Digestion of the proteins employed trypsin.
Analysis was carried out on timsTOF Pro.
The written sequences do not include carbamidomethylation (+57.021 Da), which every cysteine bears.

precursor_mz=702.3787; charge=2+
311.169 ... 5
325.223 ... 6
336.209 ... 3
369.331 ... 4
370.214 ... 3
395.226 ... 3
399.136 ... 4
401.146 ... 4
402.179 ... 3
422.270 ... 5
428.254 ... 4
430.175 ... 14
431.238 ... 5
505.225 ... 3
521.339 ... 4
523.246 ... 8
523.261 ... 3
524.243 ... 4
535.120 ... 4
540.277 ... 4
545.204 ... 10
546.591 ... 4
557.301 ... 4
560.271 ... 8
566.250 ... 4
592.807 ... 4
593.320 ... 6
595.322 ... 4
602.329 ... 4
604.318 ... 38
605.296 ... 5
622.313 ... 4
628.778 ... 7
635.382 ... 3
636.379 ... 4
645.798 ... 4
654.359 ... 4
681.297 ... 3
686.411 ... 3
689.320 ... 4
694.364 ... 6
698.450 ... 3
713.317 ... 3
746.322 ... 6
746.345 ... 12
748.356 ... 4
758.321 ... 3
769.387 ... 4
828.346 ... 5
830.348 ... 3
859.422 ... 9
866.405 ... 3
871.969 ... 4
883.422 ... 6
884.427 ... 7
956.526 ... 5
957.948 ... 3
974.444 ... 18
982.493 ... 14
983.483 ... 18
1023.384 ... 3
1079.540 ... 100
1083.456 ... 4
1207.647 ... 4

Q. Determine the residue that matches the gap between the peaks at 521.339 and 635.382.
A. The gap comes to 114.043. The residue that fits is asparagine (N), residue mass 114.043.

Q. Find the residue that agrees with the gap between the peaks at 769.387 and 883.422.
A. Gap 114.035: asparagine (N), residue mass 114.043.

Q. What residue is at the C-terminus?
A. The residue is arginine (R).

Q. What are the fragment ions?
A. 523.246 = y5; 622.313 = y6 +V; 769.387 = y7 +F; 883.422 = y8 +N; 982.493 = y9 +V; 1079.540 = y10 +P; 540.277 = y10²⁺; 1207.647 = y11 +K; 604.318 = y11²⁺; 325.223 = b3 +PVK; 422.270 = b4 +P; 521.339 = b5 +V; 635.382 = b6 +N; 605.296 = y6-NH3; 866.405 = y8-NH3; 595.322 = y11-H2O²⁺; 311.169 = int. PVN

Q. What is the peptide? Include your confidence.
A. PVKPVNFVSSSSR - high, 99%